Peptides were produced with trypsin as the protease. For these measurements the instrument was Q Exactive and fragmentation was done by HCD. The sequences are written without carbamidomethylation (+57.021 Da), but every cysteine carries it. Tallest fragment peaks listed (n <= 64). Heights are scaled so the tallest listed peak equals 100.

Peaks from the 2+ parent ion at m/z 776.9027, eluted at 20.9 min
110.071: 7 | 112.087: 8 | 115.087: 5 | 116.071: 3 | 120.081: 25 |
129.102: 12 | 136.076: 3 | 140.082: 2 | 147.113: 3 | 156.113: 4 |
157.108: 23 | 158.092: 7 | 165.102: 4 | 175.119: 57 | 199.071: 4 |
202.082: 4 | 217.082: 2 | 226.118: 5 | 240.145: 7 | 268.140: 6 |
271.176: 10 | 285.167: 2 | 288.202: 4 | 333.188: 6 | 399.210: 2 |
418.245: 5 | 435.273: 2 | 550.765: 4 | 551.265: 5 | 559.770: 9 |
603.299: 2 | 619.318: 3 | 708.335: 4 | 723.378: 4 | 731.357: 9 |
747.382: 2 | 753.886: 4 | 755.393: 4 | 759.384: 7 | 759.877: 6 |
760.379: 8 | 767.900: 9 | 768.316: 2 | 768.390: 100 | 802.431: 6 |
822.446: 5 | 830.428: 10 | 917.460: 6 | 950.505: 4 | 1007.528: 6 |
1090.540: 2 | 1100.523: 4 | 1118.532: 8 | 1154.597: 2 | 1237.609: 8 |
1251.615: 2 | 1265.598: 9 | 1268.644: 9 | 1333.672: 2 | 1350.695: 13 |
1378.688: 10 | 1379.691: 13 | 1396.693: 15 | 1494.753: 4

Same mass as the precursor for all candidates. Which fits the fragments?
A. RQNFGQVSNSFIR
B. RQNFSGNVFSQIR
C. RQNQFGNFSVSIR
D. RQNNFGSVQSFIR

A, sequence RQNFGQVSNSFIR. b and y ion matches: 20 for A, 10 for B, 11 for C and 12 for D.

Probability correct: 0.99
Peak assignments:
175.119,y1
288.202,y2
435.273,y3
723.378,y6
822.446,y7
950.505,y8
1007.528,y9
1154.597,y10
1268.644,y11
1396.693,y12
285.167,b2
399.210,b3
603.299,b5
731.357,b6
830.428,b7
917.460,b8
1118.532,b10
559.770,b10++
1265.598,b11
1378.688,b12
157.108,y1-H2O
158.092,y1-NH3
271.176,y2-NH3
418.245,y3-NH3
619.318,y5-NH3
1251.615,y11-NH3
268.140,b2-NH3
1100.523,b10-H2O
550.765,b10-H2O++
802.431,a7
1090.540,a10
1237.609,a11
1350.695,a12
767.900,precursor-H2O++
768.390,precursor-NH3++
202.082,internal SN
112.087,imm. R-NH3
120.081,imm. F
1379.691,b12 isotope